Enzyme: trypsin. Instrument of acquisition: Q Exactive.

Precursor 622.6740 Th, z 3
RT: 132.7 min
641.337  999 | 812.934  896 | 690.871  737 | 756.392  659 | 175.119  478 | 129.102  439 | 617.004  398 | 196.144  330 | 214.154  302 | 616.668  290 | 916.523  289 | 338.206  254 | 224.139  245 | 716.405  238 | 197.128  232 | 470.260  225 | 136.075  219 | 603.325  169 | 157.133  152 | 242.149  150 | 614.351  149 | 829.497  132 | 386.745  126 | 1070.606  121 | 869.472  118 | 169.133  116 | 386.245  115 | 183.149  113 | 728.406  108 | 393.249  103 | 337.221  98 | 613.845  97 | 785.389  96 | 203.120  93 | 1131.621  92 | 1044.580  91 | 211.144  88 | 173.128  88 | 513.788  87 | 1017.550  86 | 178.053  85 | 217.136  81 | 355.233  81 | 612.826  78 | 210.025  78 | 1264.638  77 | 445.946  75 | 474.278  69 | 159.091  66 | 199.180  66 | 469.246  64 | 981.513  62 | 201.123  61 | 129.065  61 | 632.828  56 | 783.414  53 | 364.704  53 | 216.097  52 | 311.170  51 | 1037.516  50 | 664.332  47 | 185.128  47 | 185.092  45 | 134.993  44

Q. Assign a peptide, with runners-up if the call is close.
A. {"QLLMVGGLDRYFQVAR": "99%"}

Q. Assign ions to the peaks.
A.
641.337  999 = y11^2 | 812.934  896 = y14^2 | 690.871  737 = y12^2 | 756.392  659 = y13^2 | 175.119  478 = y1 | 129.102  439 = none | 617.004  398 = p-H2O^3 13C | 196.144  330 = none | 214.154  302 = a2 | 616.668  290 = p-H2O^3 | 916.523  289 = none | 338.206  254 = b3-NH3 | 224.139  245 = b2-H2O | 716.405  238 = none | 197.128  232 = none | 470.260  225 = y7^2 | 136.075  219 = immonium Y | 603.325  169 = y5-NH3 | 157.133  152 = none | 242.149  150 = b2 | 614.351  149 = none | 829.497  132 = none | 386.745  126 = none | 1070.606  121 = none | 869.472  118 = y15^2 | 169.133  116 = none | 386.245  115 = none | 183.149  113 = none | 728.406  108 = none | 393.249  103 = none | 337.221  98 = b3-H2O | 613.845  97 = none | 785.389  96 = none | 203.120  93 = none | 1131.621  92 = none | 1044.580  91 = none | 211.144  88 = none | 173.128  88 = none | 513.788  87 = none | 1017.550  86 = none | 178.053  85 = none | 217.136  81 = none | 355.233  81 = b3 | 612.826  78 = y10^2 | 210.025  78 = none | 1264.638  77 = y11-NH3 | 445.946  75 = none | 474.278  69 = none | 159.091  66 = none | 199.180  66 = none | 469.246  64 = b4-NH3 | 981.513  62 = none | 201.123  61 = none | 129.065  61 = none | 632.828  56 = y11-NH3^2 | 783.414  53 = y6 | 364.704  53 = none | 216.097  52 = none | 311.170  51 = none | 1037.516  50 = y8-NH3 | 664.332  47 = none | 185.128  47 = none | 185.092  45 = none | 134.993  44 = none

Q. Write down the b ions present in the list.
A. b2 and b3.

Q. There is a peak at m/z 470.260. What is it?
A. Ion y7^2 is the peak at m/z 470.260: the last 7 residues (RYFQVAR), charge 2+.

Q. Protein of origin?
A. Aspartate--tRNA ligase, mitochondrial (DARS2, Q6PI48, Homo sapiens), residues 248 to 263; it is shared, with other genes numbering 1.